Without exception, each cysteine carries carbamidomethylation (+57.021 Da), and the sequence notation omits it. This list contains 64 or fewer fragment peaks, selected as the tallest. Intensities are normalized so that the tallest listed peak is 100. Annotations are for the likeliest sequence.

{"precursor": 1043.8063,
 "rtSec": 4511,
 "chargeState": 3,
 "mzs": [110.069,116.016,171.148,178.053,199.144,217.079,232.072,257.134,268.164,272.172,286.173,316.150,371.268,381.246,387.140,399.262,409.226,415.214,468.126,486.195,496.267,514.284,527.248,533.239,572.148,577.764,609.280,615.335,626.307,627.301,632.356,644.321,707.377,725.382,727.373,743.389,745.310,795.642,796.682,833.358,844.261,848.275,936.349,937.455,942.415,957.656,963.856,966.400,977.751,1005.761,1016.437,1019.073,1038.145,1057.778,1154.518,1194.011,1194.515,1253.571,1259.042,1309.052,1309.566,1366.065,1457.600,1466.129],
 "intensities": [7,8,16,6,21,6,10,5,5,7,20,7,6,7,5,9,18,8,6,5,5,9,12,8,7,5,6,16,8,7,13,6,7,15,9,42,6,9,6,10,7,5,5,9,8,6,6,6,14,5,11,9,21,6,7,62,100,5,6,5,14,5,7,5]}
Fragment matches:
  272.172 y2+ +PR
  409.226 y3+ +H
  1154.518 y9+
  577.764 y9++
  1253.571 y10+ +V
  627.301 y10++
  1194.011 y20++
  1366.065 y23++ +DTQ
  1466.129 y25++ +SL
  199.144 b2+ +VV
  286.173 b3+ +S
  399.262 b4+ +L
  514.284 b5+ +D
  615.335 b6+ +T
  743.389 b7+ +Q
  533.239 y8-H2O++
  942.415 y16-H2O++
  1457.600 y25-NH3++
  268.164 b3-H2O+
  381.246 b4-H2O+
  725.382 b7-H2O+
  171.148 a2+
  1038.145 precursor-NH3+++
  217.079 int(DT)
  316.150 int(SLD)
  415.214 int(VSLD)
  110.069 imm H
  1194.515 y20++ 13C
Top candidate: VVSLDTQPCVECGTCAVVAETEWEHPR, probability 0.90
Modified residues: only the fixed ones; Elemental formula: C131H205N37O46S3; Calculated monoisotopic mass: 3128.4002 Da; Mass error: -1.0 ppm; Explained intensity: 63%; Bonds covered: 10 of 26; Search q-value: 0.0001; Protein: Flavin-dependent dehydrogenase (ydiS, I3R859); Location: 518-544; Protein's organism: Haloferax mediterranei; Precursor neutral mass: 3128.397 Da; Residues whose order the peaks leave open: P8-V17, A19-E24, P26-R27

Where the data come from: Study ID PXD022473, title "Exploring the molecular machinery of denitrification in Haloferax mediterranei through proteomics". The sample under study is from Haloferax mediterranei ATCC 33500. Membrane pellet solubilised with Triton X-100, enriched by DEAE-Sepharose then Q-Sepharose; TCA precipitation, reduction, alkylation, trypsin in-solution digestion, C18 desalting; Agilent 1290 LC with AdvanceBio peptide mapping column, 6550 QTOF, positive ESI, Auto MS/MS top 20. Sample conditions: strain: R-4 (ATCC 33500); material: membrane fraction (detergent micelles); genotype: wild type; treatment: anaerobic with 50 mM nitrate (denitrifying); time: 6 days anaerobic incubation; medium: 20% salt water with 0.5% yeast extract; extract: Triton X-100 solubilised membrane proteins; method: reversed-phase peptide LC, positive ESI QTOF, Auto MS/MS. enzyme=trypsin. Fragmentation method: CID.